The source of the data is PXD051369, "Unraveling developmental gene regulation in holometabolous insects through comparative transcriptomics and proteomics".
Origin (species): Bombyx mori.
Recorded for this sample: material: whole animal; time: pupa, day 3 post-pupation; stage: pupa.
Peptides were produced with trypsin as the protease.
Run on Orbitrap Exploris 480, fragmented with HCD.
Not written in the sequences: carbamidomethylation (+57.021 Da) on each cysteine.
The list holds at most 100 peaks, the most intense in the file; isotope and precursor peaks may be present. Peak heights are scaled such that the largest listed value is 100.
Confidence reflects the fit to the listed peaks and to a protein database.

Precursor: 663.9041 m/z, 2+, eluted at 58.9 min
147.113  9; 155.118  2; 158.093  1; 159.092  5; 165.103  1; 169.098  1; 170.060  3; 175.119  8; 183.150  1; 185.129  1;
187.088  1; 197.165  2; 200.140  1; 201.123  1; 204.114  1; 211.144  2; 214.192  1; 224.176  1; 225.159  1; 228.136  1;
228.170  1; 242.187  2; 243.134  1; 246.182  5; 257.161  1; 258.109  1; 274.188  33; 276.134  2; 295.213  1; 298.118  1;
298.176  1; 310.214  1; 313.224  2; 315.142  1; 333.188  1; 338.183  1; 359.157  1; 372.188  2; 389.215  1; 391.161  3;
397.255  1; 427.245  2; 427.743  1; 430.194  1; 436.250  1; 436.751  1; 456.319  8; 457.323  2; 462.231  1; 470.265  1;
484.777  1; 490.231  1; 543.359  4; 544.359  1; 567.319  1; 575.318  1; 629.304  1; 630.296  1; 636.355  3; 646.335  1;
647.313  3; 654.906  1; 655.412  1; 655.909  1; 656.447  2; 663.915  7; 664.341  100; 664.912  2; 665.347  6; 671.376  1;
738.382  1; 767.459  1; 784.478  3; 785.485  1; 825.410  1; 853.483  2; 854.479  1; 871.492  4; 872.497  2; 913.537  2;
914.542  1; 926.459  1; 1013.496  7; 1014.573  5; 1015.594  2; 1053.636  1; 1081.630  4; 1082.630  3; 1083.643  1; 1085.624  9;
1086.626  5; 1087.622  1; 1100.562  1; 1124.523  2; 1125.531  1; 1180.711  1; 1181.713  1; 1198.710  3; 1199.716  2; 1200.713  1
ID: KLATEQISPLVK
Estimated probability: 99%
Other candidates: nothing close
Mods: none | Theoretical neutral mass: 1325.7919 Da | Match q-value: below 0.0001 | From protein: Short/branched chain specific acyl-CoA dehydrogenase, mitochondrial (acade, Q19P04) | Residues: 58-69 | Residues whose order the peaks leave open: E5-Q6, I7-S8
Annotation: [(147.113, "y1+"), (246.182, "y2+"), (456.319, "y4+"), (913.537, "y8+"), (1085.624, "y10+"), (1198.710, "y11+"), (242.187, "b2+"), (313.224, "b3+"), (671.376, "b6+"), (871.492, "b8+"), (436.250, "b8++"), (484.777, "b9++"), (1081.630, "b10+"), (228.170, "y2-H2O+"), (224.176, "b2-H2O+"), (225.159, "b2-NH3+"), (295.213, "b3-H2O+"), (853.483, "b8-H2O+"), (427.245, "b8-H2O++"), (214.192, "a2+"), (1053.636, "a10+"), (654.906, "precursor-H2O++"), (298.176, "internal ISP"), (310.214, "internal PLV"), (359.157, "internal TEQ"), (430.194, "internal ATEQ"), (427.743, "b8-H2O++ M+1"), (436.751, "b8++ M+1"), (457.323, "y4+ M+1"), (655.412, "precursor-H2O++ M+1"), (655.909, "precursor-H2O++ M+2"), (854.479, "b8-H2O+ M+1"), (872.497, "b8+ M+1"), (914.542, "y8+ M+1"), (1082.630, "b10+ M+1"), (1086.626, "y10+ M+1"), (1087.622, "y10+ M+2"), (1199.716, "y11+ M+1"), (1200.713, "y11+ M+2")]